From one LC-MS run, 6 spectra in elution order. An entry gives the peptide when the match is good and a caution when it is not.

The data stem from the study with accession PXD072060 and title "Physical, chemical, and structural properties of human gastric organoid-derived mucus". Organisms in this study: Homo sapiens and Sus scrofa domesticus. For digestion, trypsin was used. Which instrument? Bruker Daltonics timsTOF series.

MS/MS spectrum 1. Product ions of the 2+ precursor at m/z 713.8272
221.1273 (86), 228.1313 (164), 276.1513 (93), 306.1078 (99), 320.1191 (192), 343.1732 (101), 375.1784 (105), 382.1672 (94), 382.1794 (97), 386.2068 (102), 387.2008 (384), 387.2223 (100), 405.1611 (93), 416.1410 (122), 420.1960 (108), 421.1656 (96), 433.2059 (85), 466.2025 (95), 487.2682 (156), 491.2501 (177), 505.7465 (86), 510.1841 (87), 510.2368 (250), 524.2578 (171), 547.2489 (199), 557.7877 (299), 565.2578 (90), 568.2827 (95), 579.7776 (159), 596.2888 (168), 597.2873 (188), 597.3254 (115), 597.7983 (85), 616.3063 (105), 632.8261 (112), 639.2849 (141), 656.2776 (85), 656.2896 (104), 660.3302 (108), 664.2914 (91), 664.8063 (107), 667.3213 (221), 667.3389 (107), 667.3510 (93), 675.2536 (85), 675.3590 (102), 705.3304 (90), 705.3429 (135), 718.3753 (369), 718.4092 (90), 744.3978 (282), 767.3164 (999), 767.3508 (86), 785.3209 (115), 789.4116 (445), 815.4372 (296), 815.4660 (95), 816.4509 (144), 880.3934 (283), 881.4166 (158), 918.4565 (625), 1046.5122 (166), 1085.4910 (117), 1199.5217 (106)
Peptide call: VQN[Deamidated]GFLGC[Carbamidomethyl]YPDR (toss-up)
Neutral mass: 1425.640 Da
Assigned peaks: 387.2008 is y3+; 767.3164 is y6+; 880.3934 is y7+; 1199.5217 is y10+; 664.2914 is y11++; 228.1313 is b2+; 547.2489 is b5+; 660.3302 is b6+; 382.1672 is b4-H2O+; 433.2059 is internal-N[Deamidated]GFL

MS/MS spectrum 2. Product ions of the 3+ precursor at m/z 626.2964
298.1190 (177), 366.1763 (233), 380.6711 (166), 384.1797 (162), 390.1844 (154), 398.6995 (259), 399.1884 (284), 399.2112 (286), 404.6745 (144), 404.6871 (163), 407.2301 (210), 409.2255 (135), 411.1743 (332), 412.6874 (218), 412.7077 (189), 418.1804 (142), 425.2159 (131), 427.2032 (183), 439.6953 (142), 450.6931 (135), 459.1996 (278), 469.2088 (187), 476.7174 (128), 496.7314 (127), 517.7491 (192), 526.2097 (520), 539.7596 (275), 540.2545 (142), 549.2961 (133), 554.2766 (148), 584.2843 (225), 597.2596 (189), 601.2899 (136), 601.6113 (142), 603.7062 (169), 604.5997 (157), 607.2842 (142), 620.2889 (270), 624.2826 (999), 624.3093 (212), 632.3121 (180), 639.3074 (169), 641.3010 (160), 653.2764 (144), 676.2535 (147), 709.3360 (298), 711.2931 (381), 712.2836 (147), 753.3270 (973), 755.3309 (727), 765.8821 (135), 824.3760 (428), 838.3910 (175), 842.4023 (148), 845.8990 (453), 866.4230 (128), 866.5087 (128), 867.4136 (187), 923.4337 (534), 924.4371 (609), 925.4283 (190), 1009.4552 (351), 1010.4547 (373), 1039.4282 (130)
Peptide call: GQC[Carbamidomethyl]LHDIQGLEGC[Carbamidomethyl]YPK at M+2 (near certain)
Mods: carbamidomethylation on C3 and carbamidomethylation on C13
Theoretical neutral mass: 1873.8451 Da
Share of listed intensity explained: 39%
Cleavages seen: 8 of 15
Neutral mass: 1875.867 Da (M+2 peak)
Assigned peaks: 407.2301 is y3+; 624.2826 is y5+; 753.3270 is y6+; 923.4337 is y8+; 459.1996 is b4+; 711.2931 is b6+; 824.3760 is b7+; 412.6874 is b7++; 476.7174 is b8++; 1009.4552 is b9+; 366.1763 is internal-LHD; 526.2097 is internal-C[Carbamidomethyl]LHD; 924.4371 is y8+ isotope; 1010.4547 is b9+ isotope

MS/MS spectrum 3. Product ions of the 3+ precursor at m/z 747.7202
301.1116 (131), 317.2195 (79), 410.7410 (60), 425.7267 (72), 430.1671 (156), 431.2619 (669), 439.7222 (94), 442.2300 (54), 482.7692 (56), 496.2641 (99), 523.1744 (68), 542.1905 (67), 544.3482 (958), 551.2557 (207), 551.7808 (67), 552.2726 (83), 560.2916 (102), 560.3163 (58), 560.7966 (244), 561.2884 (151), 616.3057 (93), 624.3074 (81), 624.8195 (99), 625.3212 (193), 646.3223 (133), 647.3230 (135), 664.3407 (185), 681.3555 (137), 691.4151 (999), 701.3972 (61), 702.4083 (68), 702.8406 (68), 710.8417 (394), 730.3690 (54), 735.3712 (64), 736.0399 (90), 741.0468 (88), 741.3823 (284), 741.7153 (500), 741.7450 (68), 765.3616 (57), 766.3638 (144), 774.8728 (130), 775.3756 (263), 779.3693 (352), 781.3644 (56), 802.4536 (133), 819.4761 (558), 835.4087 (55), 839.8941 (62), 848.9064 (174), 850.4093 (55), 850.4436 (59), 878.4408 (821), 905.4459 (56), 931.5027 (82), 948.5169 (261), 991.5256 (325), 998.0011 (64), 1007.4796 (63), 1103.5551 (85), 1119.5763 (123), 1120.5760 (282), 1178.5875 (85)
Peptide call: VITYAGC[Carbamidomethyl]ITQMYFFILGNK at M+2 (likely)
Neutral mass: 2240.139 Da (M+2 peak)
Assigned peaks: 431.2619 is y4+; 544.3482 is y5+; 691.4151 is y6+; 681.3555 is y11++; 765.3616 is b7+; 878.4408 is b8+; 741.0468 is p-H2O+++; 741.3823 is p-NH3+++; 741.7153 is p-NH3+++ isotope; 766.3638 is b7+ isotope

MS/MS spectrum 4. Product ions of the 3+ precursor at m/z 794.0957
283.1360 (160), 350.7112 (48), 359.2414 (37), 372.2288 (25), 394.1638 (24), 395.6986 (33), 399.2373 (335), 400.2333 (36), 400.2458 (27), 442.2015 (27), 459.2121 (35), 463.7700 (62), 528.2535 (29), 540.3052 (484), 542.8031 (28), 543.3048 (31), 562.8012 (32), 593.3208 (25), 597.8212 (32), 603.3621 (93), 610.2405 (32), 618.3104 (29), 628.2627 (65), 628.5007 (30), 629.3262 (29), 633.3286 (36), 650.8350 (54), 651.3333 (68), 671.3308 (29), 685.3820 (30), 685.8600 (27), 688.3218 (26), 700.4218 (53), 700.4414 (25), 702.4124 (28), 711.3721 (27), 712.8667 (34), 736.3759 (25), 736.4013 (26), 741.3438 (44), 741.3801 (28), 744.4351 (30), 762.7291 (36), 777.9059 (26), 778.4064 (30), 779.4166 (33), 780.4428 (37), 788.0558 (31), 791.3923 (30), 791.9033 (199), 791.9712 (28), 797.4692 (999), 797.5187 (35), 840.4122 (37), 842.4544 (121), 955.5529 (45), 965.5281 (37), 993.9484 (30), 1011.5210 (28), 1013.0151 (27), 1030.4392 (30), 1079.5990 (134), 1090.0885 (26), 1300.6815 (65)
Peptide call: LSEGKVEVIETDPGQPPPFAIR at M+1 (very likely)
Mods: none
Theoretical neutral mass: 2378.2482 Da
Share of listed intensity explained: 69%
Cleavages seen: 10 of 21
Neutral mass: 2379.265 Da (M+1 peak)
Assigned peaks: 359.2414 is y3+; 603.3621 is y5+; 700.4218 is y6+; 350.7112 is y6++; 797.4692 is y7+; 399.2373 is y7++; 1079.5990 is y10+; 540.3052 is y10++; 597.8212 is y11++; 712.8667 is y13++; 1090.0885 is y20++; 842.4544 is b8+; 955.5529 is b9+; 542.8031 is b10++; 593.3208 is b11++; 1300.6815 is b12+; 650.8350 is b12++; 791.9033 is b15++; 840.4122 is b16++; 780.4428 is y7-NH3+; 965.5281 is y9-NH3+; 459.2121 is internal-IETD; 543.3048 is b10++ isotope; 651.3333 is b12++ isotope

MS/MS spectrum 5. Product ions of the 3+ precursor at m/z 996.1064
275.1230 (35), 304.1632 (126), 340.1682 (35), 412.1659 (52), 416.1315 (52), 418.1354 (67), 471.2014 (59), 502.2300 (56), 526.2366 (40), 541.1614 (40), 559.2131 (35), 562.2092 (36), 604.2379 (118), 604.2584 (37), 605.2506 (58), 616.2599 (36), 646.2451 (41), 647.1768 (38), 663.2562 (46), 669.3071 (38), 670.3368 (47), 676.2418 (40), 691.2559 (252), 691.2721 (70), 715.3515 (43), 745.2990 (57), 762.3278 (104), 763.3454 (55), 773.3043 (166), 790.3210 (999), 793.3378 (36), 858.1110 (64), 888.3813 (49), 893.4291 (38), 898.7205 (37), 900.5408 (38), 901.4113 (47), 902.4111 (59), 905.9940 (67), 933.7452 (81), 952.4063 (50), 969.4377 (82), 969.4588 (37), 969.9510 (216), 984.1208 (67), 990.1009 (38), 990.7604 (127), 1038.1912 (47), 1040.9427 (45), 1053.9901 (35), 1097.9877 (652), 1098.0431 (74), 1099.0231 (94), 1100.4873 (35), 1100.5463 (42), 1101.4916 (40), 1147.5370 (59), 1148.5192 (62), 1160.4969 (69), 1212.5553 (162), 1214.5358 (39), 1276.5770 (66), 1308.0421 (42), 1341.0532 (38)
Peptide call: WSC[Carbamidomethyl]QEVPC[Carbamidomethyl]PGTC[Carbamidomethyl]SVLGGAHFSTFDER at M+2 (toss-up)
Neutral mass: 2985.297 Da (M+2 peak)
Assigned peaks: 304.1632 is y2+; 901.4113 is y7+; 969.4377 is y18++; 1097.9877 is y20++; 1147.5370 is y21++; 562.2092 is b4+; 691.2559 is b5+; 790.3210 is b6+; 1341.0532 is b24++; 275.1230 is y4-NH3++; 1148.5192 is y10-H2O+; 1040.9427 is y19-NH3++; 416.1315 is b3-H2O+; 773.3043 is b6-NH3+; 663.2562 is a5+; 762.3278 is a6+; 412.1659 is internal-PC[Carbamidomethyl]PG; 902.4111 is y7+ isotope

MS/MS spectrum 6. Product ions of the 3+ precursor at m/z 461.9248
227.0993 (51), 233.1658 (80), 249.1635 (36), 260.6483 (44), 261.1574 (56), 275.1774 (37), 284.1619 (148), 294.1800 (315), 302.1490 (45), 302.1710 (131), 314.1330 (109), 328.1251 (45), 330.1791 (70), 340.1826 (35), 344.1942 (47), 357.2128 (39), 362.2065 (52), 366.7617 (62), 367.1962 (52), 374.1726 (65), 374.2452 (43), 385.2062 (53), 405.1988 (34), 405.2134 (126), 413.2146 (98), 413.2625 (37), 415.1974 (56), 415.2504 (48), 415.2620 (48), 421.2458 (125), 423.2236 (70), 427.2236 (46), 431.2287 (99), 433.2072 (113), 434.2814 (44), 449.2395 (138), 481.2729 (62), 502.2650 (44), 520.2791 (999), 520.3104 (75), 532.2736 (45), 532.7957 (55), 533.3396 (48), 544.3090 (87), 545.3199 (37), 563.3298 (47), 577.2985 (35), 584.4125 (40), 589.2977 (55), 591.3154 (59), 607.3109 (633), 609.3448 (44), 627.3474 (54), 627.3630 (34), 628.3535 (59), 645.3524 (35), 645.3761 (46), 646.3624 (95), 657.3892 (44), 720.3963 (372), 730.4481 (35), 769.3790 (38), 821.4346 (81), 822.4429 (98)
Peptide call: TSIFLTLSPEFK at M+1 (near certain)
Mods: none
Theoretical neutral mass: 1381.7493 Da
Share of listed intensity explained: 67%
Cleavages seen: 8 of 11
Neutral mass: 1382.753 Da (M+1 peak)
Assigned peaks: 294.1800 is y2+; 423.2236 is y3+; 520.2791 is y4+; 607.3109 is y5+; 720.3963 is y6+; 821.4346 is y7+; 302.1710 is b3+; 449.2395 is b4+; 405.2134 is y3-H2O+; 502.2650 is y4-H2O+; 589.2977 is y5-H2O+; 532.7957 is y9-NH3++; 284.1619 is b3-H2O+; 431.2287 is b4-H2O+; 544.3090 is b5-H2O+; 645.3524 is b6-H2O+; 421.2458 is a4+; 233.1658 is internal-IF-CO; 261.1574 is internal-IF; 314.1330 is internal-SPE; 344.1942 is internal-FLT-H2O; 362.2065 is internal-FLT; 374.1726 is internal-PEF; 374.2452 is internal-IFL; 822.4429 is y7+ isotope